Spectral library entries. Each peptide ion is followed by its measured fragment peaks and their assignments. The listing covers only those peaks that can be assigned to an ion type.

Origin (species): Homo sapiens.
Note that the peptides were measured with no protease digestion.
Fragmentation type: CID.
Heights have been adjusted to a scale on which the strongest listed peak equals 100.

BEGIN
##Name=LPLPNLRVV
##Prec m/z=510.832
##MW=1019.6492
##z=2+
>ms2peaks
(697.435 100) "y6",(600.383 4) "y5",(486.339 2) "y4",(454.291 19) "y8++",(452.293 6) "b8++",(405.763 16) "y7++",
(402.759 1) "b7++",(373.256 2) "y3",(349.221 15) "y6++",(324.227 12) "b3",(270.192 2) "int(LR)",(211.144 19) "b2",
(183.149 12) "a2"
END
Probability: 0.99

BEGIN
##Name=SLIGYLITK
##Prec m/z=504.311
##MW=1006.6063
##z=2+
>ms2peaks
(861.504 3) "b8",(807.497 100) "y7",(760.461 5) "b7",(742.449 2) "b7-H2O",(694.413 74) "y6",(647.377 3) "b6",
(637.392 9) "y5",(629.364 2) "b6-H2O",(534.293 2) "b5",(516.280 2) "b5-H2O",(474.328 4) "y4",(404.252 31) "y7++",
(371.228 5) "b4",(361.243 4) "y3",(353.218 2) "b4-H2O",(343.233 1) "y3-H2O",(314.207 15) "b3",(310.194 1) "y5-H2O++",
(277.154 2) "int(YL)",(249.160 2) "int(YL-CO)",(248.160 4) "y2",(201.123 27) "b2",(173.128 33) "a2"
END
Probability: 0.99

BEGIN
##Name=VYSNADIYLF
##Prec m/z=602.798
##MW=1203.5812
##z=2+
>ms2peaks
(1039.511 100) "b9",(1022.476 15) "b9-NH3",(926.426 36) "b8",(763.361 59) "b7",(670.342 34) "y5",(650.277 30) "b6",
(555.316 23) "y4",(535.251 24) "b5",(442.233 53) "y3",(279.170 10) "y2"
END
Probability: 0.99

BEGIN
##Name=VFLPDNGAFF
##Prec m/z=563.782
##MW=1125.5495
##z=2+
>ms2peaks
(961.478 14) "b9",(944.456 1) "b9-NH3",(814.408 7) "b8",(767.335 100) "y7",(750.312 1) "y7-NH3",(686.346 2) "b6",
(572.309 1) "b5",(441.212 1) "y4",(360.227 42) "b3",(313.154 5) "y2",(247.144 21) "b2",(219.149 6) "a2",
(166.086 2) "y1"
END
Probability: 0.99